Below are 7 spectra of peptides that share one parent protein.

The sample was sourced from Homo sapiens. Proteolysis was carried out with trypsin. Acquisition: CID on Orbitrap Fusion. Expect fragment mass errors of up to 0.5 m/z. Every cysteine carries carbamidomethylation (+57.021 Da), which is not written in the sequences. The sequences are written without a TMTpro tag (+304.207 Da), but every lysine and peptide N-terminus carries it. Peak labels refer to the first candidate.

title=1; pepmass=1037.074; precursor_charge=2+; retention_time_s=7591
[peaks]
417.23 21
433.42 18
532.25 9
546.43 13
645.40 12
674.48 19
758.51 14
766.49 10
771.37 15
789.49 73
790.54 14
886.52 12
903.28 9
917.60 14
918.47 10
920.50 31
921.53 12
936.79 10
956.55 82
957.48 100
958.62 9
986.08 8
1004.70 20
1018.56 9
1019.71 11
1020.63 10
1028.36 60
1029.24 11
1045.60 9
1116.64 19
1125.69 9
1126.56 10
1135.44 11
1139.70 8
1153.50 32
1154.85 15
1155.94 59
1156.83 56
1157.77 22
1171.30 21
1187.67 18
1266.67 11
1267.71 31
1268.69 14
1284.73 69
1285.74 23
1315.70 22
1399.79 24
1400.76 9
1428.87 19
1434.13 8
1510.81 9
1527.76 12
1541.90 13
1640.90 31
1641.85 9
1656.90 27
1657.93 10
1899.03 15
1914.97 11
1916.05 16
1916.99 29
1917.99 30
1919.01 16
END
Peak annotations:
957.48	y8+
789.49	b4+
1284.73	y11+
1028.36	p-H2O++
1640.90	y14+
1267.71	y11-NH3+
1656.90	b12+
1399.79	y12+
1285.74	y11+ iso1
1315.70	b9+
417.23	y3+
674.48	b3+
1116.64	b7+
1428.87	b10+
433.42	b1+
1187.67	b8+
1899.03	b14+
1268.69	y11-NH3+ iso1
790.54	b4+ iso1
758.51	y6+
917.60	b5+
1541.90	b11+
546.43	b2+
645.40	y5+
1527.76	y13+
886.52	y7+
1266.67	y11-H2O+
1657.93	b12+ iso1
918.47	b5+ iso1
1400.76	y12+ iso1
532.25	y4+
1045.60	b6+
958.62	y8+ iso1
1510.81	y13-NH3+
1641.85	y14+ iso1
1139.70	y10-NH3+
Match: QLQDQQAAQILDLER [0.99]

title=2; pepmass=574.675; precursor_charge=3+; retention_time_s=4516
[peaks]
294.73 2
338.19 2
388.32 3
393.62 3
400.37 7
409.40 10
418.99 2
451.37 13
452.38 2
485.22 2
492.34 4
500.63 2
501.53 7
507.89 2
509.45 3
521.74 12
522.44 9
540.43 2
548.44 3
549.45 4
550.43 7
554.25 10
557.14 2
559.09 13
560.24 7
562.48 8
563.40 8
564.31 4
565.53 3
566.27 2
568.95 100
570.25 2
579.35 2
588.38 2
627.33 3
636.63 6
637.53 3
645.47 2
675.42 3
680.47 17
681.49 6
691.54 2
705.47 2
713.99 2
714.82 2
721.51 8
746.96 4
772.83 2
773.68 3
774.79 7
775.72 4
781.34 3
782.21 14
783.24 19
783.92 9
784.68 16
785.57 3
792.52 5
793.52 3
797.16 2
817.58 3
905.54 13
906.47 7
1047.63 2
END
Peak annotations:
568.95	p-H2O+++
680.47	y3+
905.54	b6+
451.37	y1+
521.74	b7++
409.40	y4++
563.40	b8-H2O++
721.51	b4+
906.47	b6+ iso1
501.53	y6++
681.49	y3+ iso1
792.52	b5+
817.58	y4+
793.52	b5+ iso1
452.38	y1+ iso1
Match: STVEALHTQK [0.99]

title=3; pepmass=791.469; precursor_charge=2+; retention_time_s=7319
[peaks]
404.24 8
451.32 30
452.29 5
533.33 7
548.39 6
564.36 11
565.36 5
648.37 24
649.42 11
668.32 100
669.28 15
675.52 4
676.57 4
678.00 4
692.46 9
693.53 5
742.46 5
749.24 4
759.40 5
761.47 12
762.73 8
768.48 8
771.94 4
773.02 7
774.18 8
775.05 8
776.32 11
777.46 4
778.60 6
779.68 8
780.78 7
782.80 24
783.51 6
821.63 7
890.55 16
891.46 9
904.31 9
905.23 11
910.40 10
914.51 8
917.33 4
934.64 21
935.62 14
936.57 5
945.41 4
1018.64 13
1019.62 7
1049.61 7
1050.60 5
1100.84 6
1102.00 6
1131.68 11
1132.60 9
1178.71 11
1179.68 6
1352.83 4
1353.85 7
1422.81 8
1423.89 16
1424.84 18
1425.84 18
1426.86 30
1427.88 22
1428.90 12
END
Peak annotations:
451.32	y1+
782.80	p-H2O++
648.37	b3+
934.64	y5+
890.55	b5+
935.62	y5+ iso1
1018.64	b6+
761.47	b4+
649.42	b3+ iso1
1178.71	y7+
564.36	y2+
1131.68	b7+
891.46	b5+ iso1
692.46	y3+
1132.60	b7+ iso1
404.24	b1+
821.63	y4+
1019.62	b6+ iso1
1049.61	y6+
533.33	b2+
1179.68	y7+ iso1
452.29	y1+ iso1
693.53	y3+ iso1
1050.60	y6+ iso1
565.36	y2+ iso1
675.52	y3-NH3+
Match: VEDLEQLK [0.99]

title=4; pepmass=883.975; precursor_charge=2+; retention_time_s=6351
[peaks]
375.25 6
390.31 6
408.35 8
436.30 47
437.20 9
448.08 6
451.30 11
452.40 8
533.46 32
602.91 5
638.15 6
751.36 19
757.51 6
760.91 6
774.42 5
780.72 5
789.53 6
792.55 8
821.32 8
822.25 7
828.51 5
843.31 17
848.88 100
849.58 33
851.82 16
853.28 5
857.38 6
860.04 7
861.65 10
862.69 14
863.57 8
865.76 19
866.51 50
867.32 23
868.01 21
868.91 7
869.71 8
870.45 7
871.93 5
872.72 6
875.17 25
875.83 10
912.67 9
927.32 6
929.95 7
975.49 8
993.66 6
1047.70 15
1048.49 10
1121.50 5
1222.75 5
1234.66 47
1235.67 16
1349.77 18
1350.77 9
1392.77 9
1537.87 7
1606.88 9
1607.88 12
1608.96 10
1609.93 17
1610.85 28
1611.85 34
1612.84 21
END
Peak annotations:
1234.66	y11+
533.46	b2+
875.17	p-H2O++
1349.77	y12+
1235.67	y11+ iso1
861.65	y8+
1392.77	b10+
1350.77	y12+ iso1
792.55	b4+
975.49	y9+ or b6-H2O+
757.51	y7-NH3+
993.66	b6+
375.25	y3+
390.31	a1+
1121.50	b7+
1222.75	b8+
Match: LDMQNSQTAVSLR [0.99]

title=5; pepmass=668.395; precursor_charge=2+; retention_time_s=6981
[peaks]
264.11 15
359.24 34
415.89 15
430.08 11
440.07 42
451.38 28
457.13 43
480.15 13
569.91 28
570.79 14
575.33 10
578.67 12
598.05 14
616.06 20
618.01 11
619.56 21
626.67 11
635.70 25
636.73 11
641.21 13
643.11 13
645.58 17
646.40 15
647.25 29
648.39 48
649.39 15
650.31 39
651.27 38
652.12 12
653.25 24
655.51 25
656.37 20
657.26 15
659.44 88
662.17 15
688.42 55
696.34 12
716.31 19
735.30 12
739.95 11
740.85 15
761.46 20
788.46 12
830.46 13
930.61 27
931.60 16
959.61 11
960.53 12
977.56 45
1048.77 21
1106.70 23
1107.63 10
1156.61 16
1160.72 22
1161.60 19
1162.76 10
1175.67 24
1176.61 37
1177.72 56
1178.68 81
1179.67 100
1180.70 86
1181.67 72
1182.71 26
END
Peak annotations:
659.44	p-H2O++
688.42	y6+
648.39	b3+
977.56	b6+
359.24	y3+
930.61	y8+
761.46	b4+
931.60	y8+ iso1
649.39	b3+ iso1
830.46	b5-H2O+
959.61	b6-H2O+
575.33	y5+
Match: TLELSEALR [0.99]

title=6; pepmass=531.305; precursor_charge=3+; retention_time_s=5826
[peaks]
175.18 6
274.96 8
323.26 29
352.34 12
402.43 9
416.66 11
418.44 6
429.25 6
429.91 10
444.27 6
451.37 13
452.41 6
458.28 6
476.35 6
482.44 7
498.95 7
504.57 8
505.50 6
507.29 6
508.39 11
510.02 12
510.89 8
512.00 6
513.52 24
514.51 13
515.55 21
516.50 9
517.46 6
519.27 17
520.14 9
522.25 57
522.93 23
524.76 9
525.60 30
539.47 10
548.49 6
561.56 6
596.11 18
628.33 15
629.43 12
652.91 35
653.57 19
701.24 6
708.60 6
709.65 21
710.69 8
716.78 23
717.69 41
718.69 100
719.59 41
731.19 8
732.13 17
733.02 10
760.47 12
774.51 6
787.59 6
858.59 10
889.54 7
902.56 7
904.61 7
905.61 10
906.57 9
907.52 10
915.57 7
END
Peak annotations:
652.91	b8++
525.60	p-H2O+++
515.55	y4+
709.65	b9++
596.11	b7++
352.34	b3++
510.02	y8++
760.47	y6+
539.47	b6++
402.43	y3+
516.50	y4+ iso1
889.54	y7+
482.44	b5++
175.18	y1+
Match: RLEEMNINIR [0.99]

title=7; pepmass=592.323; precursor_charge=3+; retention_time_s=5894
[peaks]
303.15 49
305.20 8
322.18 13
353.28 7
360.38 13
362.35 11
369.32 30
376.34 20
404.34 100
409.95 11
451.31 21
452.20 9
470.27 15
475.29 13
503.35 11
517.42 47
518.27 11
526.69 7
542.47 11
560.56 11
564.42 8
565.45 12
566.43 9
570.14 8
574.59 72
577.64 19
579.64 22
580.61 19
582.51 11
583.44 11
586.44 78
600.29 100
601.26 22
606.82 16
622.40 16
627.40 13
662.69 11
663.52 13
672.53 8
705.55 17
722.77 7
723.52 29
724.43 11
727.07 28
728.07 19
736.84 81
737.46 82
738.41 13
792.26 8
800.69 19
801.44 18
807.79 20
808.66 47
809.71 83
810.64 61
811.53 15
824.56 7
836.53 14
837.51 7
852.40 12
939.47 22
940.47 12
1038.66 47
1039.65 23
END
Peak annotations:
600.29	y5+
737.46	y6+
736.84	b11++
586.44	p-H2O+++
303.15	y2+
1038.66	b7+
369.32	y6++
723.52	b4+
1039.65	b7+ iso1
939.47	y8+
601.26	y5+ iso1
577.64	y10++
622.40	b3+
470.27	y8++
836.53	b5+
738.41	y6+ iso1
475.29	b2+
663.52	b10-H2O++
940.47	y8+ iso1
852.40	y7+
724.43	b4+ iso1
362.35	b1+
503.35	y4+
672.53	b10++
526.69	y9++
837.51	b5+ iso1
Match: GIFTISDHPAEQR [0.99]

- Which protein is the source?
  Pericentrin (PCNT, O95613).